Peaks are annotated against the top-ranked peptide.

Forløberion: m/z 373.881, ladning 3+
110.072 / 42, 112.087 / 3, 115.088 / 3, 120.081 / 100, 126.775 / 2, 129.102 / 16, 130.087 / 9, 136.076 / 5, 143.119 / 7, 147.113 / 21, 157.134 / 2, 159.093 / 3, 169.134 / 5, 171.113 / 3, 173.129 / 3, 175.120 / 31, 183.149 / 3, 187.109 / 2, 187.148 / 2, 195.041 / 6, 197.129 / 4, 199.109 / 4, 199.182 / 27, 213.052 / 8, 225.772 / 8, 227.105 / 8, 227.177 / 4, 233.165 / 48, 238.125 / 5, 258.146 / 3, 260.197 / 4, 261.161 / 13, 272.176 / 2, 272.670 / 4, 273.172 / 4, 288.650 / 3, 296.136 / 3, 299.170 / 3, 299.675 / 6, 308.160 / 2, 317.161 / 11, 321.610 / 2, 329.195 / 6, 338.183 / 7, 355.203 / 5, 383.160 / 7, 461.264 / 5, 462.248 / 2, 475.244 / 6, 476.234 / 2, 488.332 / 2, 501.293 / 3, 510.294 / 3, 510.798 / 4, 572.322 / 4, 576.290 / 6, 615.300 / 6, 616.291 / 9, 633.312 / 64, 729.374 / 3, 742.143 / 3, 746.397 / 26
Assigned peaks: 110.072 imm H | 112.087 imm R-NH3 | 120.081 imm F | 136.076 imm Y | 143.119 int(IG-CO) | 171.113 int(IG) | 175.120 y(1) | 199.182 int(LI-CO) | 227.177 int(LI) | 233.165 a(2) | 238.125 y(3) 2+ | 261.161 b(2) | 288.650 y(4) 2+ | 296.136 int(GTH) | 317.161 y(5) 2+ | 338.183 y(2) | 475.244 y(3) | 576.290 y(4) | 615.300 y(5)-H2O | 616.291 y(5)-NH3 | 633.312 y(5) | 729.374 y(6)-NH3 | 746.397 y(6)
Hits:
- LFLIGTHYR (confidence 99%)
Chemical formula: C54H82N14O12
Intensity explained: 70%
Backbone bonds with an ion: 7 of 8
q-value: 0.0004
Measured neutral mass: 1118.621 Da

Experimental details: Peptides were produced with trypsin as the protease. Fragmentation by HCD.